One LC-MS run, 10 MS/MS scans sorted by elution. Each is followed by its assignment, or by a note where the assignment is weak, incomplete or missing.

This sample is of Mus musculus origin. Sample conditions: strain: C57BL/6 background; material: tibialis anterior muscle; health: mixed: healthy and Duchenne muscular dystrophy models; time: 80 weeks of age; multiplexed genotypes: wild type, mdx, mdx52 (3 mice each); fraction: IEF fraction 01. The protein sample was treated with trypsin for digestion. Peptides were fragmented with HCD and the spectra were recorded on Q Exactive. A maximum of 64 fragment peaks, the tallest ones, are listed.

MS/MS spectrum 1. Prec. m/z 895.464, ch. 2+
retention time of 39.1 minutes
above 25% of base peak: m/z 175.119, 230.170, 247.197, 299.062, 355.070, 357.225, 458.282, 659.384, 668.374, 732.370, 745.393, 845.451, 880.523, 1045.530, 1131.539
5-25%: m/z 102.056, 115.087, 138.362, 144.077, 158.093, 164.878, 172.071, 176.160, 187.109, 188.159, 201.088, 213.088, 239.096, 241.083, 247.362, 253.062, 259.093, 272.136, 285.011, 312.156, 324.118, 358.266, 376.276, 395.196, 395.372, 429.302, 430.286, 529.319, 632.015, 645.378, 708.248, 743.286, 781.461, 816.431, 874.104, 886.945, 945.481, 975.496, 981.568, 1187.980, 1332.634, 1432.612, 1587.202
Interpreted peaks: 102.056 E immonium, 158.093 y1-NH3, 175.119 y1, 201.088 AE internal, 230.170 whole tag, 272.136 y2-NH3, 430.286 a1, 458.282 b1, 529.319 b2, 659.384 y6, 745.393 b4, 816.431 b5, 845.451 y8, 886.945 precursor-NH3^2+, 945.481 b6, 1045.530 y10, 1131.539 b8, 1332.634 y13
Top hit: (+229.16)-K(+100.02)ATDAEADVASLNR
Chance of being right: 90%
Chemical formula: C71[13C]4H125N20[15N]O29; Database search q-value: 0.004; Measured neutral mass: 1788.913 Da

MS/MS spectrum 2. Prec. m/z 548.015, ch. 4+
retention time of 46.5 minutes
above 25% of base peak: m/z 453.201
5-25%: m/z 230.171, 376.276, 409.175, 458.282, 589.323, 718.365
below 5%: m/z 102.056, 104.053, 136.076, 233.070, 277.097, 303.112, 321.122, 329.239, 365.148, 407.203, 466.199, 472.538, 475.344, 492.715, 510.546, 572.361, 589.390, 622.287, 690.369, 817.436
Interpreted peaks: 102.056 E immonium, 104.053 M immonium, 230.171 whole tag, 329.239 b1, 376.276 y1, 407.203 y5^2+, 458.282 b2, 475.344 y2, 572.361 y3-NH3, 589.323 b3, 589.390 y3, 622.287 y9^2+, 690.369 a4, 718.365 b4, 817.436 b5
Top hit: (+229.16)-VEMEVEVSEDDANVK(+229.16), carrying a calcium ion in place of two protons (+37.947 Da) at an undetermined site
Chance of being right: 90%
Measured neutral mass: 2188.031 Da

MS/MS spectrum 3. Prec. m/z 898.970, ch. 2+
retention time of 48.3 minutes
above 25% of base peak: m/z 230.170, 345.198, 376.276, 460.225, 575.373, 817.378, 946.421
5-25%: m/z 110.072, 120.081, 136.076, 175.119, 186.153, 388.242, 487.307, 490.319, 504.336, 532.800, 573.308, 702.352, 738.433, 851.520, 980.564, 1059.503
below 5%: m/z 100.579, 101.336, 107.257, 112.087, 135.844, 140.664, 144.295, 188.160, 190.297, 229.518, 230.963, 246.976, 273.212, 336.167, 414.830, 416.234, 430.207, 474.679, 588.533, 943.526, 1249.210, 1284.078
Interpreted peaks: 136.076 Y immonium, 230.170 whole tag, 345.198 b1, 376.276 y1, 460.225 b2, 487.307 y2-NH3, 504.336 y2, 573.308 b3, 575.373 y3, 702.352 b4, 738.433 y4, 817.378 b5, 851.520 y5, 946.421 b6, 980.564 y6, 1059.503 b7
Top hit: (+229.16)-DDLEDELYAQK(+229.16)
Chance of being right: 99%
Chemical formula: C73[13C]8H127N15[15N]2O28; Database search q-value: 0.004; Measured neutral mass: 1795.925 Da

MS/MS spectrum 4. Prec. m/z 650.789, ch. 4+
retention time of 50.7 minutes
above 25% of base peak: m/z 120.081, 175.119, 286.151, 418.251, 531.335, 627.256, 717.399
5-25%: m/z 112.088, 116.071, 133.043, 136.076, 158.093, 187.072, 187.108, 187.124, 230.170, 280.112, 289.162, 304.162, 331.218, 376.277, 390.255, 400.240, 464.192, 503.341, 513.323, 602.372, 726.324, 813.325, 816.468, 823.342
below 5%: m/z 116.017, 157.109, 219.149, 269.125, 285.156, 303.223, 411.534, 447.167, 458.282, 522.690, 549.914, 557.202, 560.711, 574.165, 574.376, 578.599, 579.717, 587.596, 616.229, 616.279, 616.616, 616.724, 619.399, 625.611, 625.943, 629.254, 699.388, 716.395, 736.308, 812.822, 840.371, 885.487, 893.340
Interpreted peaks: 112.088 R-NH3 immonium, 120.081 F immonium, 133.043 C(cam) immonium, 136.076 Y immonium, 157.109 y1-H2O, 158.093 y1-NH3, 175.119 y1, 187.072 AD internal, 230.170 whole tag, 286.151 y2-H2O, 303.223 a1, 304.162 y2, 331.218 b1, 390.255 a2, 400.240 b2-H2O, 418.251 b2, 447.167 y3-NH3, 464.192 y3, 503.341 a3, 513.323 b3-H2O, 531.335 b3, 574.165 C(+57.02)FVE(+37.95) internal, 574.376 a4, 602.372 b4, 627.256 y4, 699.388 b5-H2O, 717.399 b5, 726.324 y5, 812.822 y12^2+, 813.325 y12^2+ 13C, 816.468 b6, 823.342 y6-NH3, 840.371 y6
Top hit: (+229.16)-TSLADVC(+57.02)FVEEQNNVYC(+57.02)ER with a calcium ion in place of two protons (+37.947 Da) (unlocalised)
Chance of being right: 90%
Measured neutral mass: 2599.127 Da

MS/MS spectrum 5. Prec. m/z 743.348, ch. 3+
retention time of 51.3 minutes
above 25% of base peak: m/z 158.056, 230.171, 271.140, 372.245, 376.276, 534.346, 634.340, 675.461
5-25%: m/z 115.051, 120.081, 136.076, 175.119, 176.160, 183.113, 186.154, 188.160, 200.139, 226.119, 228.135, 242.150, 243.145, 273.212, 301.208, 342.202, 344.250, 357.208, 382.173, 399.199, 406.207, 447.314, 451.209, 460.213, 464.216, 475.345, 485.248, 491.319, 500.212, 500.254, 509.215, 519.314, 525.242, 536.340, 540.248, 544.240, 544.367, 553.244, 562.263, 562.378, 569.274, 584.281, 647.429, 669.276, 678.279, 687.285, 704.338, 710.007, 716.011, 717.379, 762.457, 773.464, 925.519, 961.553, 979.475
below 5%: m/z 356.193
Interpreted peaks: 120.081 F immonium, 230.171 whole tag, 273.212 a1, 301.208 b1, 344.250 a2, 372.245 b2, 376.276 y1, 406.207 y5-NH3^2+, 475.345 y2, 491.319 a3, 500.254 y8^2+, 519.314 b3, 544.367 y3-H2O, 562.378 y3, 584.281 y10-H2O^2+, 634.340 b4, 675.461 y4, 717.379 b5-CH4SO, 979.475 b7-CH4SO
Top hit: (+229.16)-AAFDM(+15.99)FDADGGGDISVK(+229.16), carrying a calcium ion in place of two protons (+37.947 Da) at an undetermined site
Chance of being right: 90%
Measured neutral mass: 2227.022 Da

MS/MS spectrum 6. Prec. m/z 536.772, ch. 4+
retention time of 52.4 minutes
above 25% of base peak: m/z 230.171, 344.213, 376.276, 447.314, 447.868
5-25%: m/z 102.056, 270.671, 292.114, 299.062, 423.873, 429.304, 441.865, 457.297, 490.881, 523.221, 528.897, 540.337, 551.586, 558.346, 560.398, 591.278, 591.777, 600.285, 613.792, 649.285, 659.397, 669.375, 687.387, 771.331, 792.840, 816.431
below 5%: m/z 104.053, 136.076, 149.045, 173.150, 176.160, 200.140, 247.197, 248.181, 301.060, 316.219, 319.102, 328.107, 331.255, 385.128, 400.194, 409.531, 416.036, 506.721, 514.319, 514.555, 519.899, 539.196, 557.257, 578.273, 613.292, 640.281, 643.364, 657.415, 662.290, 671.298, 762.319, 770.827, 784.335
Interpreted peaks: 102.056 E immonium, 104.053 M immonium, 230.171 whole tag, 316.219 a1, 344.213 b1, 376.276 y1, 429.304 a2, 447.314 y2, 457.297 b2, 540.337 b3-H2O, 558.346 b3, 560.398 y3, 657.415 y4-NH3, 659.397 a4, 669.375 b4-H2O, 687.387 b4, 816.431 b5
Top hit: (+229.16)-NLTEEMAGLDENIAK(+229.16) with a calcium ion in place of two protons (+37.947 Da) (unlocalised)
Chance of being right: 90%
Measured neutral mass: 2143.059 Da

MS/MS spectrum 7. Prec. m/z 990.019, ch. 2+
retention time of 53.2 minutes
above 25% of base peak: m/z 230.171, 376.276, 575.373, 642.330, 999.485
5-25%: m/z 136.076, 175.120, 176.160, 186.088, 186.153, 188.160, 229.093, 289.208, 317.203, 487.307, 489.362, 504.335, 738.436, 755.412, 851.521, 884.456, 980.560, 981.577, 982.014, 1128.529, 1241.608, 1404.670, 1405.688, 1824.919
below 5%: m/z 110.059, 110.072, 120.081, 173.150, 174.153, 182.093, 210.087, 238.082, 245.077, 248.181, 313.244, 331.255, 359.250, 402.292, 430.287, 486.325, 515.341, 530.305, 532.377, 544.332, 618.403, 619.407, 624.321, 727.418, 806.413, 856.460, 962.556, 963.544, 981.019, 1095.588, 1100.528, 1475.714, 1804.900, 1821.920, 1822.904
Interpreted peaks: 136.076 Y immonium, 230.171 whole tag, 245.077 ED internal, 289.208 a1, 317.203 b1, 359.250 y1-NH3, 376.276 y1, 402.292 a2, 430.287 b2, 486.325 y2-H2O, 487.307 y2-NH3, 504.335 y2, 575.373 y3, 624.321 b4-H2O, 642.330 b4, 727.418 a5, 738.436 y4, 755.412 b5, 851.521 y5, 856.460 a6, 884.456 b6, 962.556 y6-H2O, 963.544 y6-NH3, 980.560 y6, 981.019 precursor-H2O^2+, 999.485 b7, 1095.588 y7, 1100.528 a8, 1128.529 b8, 1241.608 b9, 1404.670 b10, 1475.714 b11
Top hit: (+229.16)-SID(-18.01)DLEDELYAQK(+229.16)
Chance of being right: 45%
Could also be: (+229.16)-SIDD(-18.01)LEDELYAQK(+229.16), 45%
The fragments leave the site open.
Measured neutral mass: 1978.023 Da

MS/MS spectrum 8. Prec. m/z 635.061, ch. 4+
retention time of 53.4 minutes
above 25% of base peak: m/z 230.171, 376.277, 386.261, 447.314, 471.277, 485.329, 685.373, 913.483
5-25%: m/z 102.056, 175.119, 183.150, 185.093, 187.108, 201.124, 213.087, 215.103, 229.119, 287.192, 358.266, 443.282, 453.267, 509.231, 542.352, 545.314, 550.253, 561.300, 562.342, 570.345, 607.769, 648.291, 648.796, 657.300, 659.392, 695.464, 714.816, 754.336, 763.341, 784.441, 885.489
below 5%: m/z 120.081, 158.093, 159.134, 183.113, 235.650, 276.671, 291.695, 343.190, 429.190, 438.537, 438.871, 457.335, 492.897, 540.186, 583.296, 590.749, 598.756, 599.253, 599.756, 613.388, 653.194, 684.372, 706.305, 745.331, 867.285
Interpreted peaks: 102.056 E immonium, 185.093 PS internal, 187.108 SV internal, 201.124 VE-CO internal, 213.087 PD internal, 215.103 VD internal, 229.119 VE internal, 230.171 whole tag, 287.192 b1, 358.266 y1-H2O, 376.277 y1, 443.282 a3, 447.314 y2, 453.267 b3-H2O, 471.277 b3, 542.352 a4, 545.314 y3-NH3, 550.253 y7^2+, 562.342 y3, 570.345 b4, 598.756 y8-H2O^2+, 599.253 y8-NH3^2+, 599.756 y8-NH3^2+ 13C, 607.769 y8^2+, 648.291 y9-H2O^2+, 648.796 y9-H2O^2+ 13C, 657.300 y9^2+, 659.392 y4, 685.373 b5, 706.305 y10-NH3^2+, 714.816 y10^2+, 754.336 y11-H2O^2+, 763.341 y11^2+, 784.441 b6, 885.489 a7, 913.483 b7
Top hit: (+229.16)-GPSVDVEVPDVDLEC(+57.02)PDAK(+229.16), carrying a calcium ion in place of two protons (+37.947 Da) at an undetermined site
Chance of being right: 90%
Measured neutral mass: 2536.215 Da

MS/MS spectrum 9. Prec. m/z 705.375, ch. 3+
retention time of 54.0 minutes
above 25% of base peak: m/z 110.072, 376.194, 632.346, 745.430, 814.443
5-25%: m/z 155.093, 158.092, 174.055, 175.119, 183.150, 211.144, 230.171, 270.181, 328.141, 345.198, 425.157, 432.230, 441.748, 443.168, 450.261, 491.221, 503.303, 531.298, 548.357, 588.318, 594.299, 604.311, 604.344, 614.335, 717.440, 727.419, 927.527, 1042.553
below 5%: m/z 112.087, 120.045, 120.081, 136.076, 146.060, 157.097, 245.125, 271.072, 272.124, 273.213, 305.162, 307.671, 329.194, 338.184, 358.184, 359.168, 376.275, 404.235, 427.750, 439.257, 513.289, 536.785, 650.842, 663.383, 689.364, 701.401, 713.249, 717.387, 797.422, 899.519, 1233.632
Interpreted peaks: 110.072 H immonium, 112.087 R-NH3 immonium, 158.092 y1-NH3, 175.119 y1, 183.150 LP-CO internal, 211.144 LP internal, 230.171 whole tag, 245.125 y2-NH3, 328.141 HW(+3.99) internal, 345.198 b1, 358.184 y4-H2O, 359.168 y4-NH3, 376.194 y4, 404.235 a2, 432.230 b2, 439.257 DLPL internal, 441.748 b6^2+, 443.168 HW(+3.99)D internal, 491.221 y5, 503.303 a3, 513.289 b3-H2O, 531.298 b3, 536.785 b7^2+, 594.299 b8^2+, 604.311 y6, 614.335 b4-H2O, 632.346 b4, 650.842 b9^2+, 717.387 y7, 717.440 a5, 727.419 b5-H2O, 745.430 b5, 797.422 y8-NH3, 814.443 y8, 927.527 y9, 1042.553 y10
Top hit: (+229.16)-DSVTLHW(+3.99)DLPLIDGGSR
Chance of being right: 90%
Chemical formula: C90[13C]4H149N24[15N]O30; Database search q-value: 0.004; Measured neutral mass: 2113.103 Da

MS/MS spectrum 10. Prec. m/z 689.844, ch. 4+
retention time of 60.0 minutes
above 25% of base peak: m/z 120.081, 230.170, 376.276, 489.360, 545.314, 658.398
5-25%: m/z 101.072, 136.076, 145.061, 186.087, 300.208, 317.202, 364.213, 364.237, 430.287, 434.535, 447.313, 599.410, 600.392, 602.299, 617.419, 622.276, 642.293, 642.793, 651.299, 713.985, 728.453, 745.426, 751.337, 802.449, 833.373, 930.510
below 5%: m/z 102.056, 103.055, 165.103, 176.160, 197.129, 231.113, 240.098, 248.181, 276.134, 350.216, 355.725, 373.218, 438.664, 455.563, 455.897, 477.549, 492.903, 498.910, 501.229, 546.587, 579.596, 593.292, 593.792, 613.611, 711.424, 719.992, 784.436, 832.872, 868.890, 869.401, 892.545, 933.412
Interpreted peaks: 101.072 Q immonium, 102.056 E immonium, 120.081 F immonium, 136.076 Y immonium, 145.061 SG internal, 186.087 GQ internal, 230.170 whole tag, 276.134 FQ internal, 317.202 b1, 376.276 y1, 430.287 b2, 489.360 y2, 545.314 b3, 599.410 y3-H2O, 600.392 y3-NH3, 617.419 y3, 658.398 b4, 728.453 y4-NH3, 745.426 b5, 784.436 b6-H2O, 802.449 b6, 869.401 y12-H2O^2+, 892.545 y5, 930.510 b7
Top hit: (+229.16)-SLDLSGQAFDEAYAEFQQLK(+229.16) with a calcium ion in place of two protons (+37.947 Da); the site is not settled
Chance of being right: 90%
Measured neutral mass: 2755.347 Da